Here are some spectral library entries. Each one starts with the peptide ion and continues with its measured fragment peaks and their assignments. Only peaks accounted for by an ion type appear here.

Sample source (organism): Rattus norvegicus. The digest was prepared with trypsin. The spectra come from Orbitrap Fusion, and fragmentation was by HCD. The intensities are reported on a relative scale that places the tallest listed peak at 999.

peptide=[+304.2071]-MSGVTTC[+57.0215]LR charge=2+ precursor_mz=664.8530
175.119 (999) [y1] 271.175 (345) [y2-17] 305.214 (614) [intact tag] 408.260 (221) [a1]
431.207 (218) [y3-17] 436.255 (478) [b1] 549.279 (258) [y4] 580.308 (514) [b3]
679.376 (408) [b4] 780.423 (223) [b5] 806.419 (179) [y7] 881.473 (157) [b6]
893.450 (459) [y8]
Reliability: firm

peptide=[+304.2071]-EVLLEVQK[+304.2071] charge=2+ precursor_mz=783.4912
227.175 (28) [LL internal] 243.134 (38) [LE internal] 305.215 (345) [intact tag] 342.202 (35) [LEV internal]
356.218 (42) [LLE internal] 406.262 (146) [a1] 434.257 (999) [b1] 451.320 (680) [y1]
455.286 (52) [VLLE internal] 505.331 (160) [a2] 533.326 (808) [b2] 561.368 (38) [y2-18]
562.352 (115) [y2-17] 579.379 (459) [y2] 618.415 (125) [a3] 646.410 (867) [b3]
678.447 (411) [y3] 731.498 (60) [a4] 759.494 (545) [b4] 774.485 (49) [precursor-18(2+)]
789.479 (51) [y4-18] 807.490 (309) [y4] 860.541 (64) [a5] 888.536 (847) [b5]
920.573 (246) [y5] 959.609 (38) [a6] 987.605 (328) [b6] 1033.658 (172) [y6]
1115.664 (112) [b7] 1132.726 (109) [y7]
Reliability: firm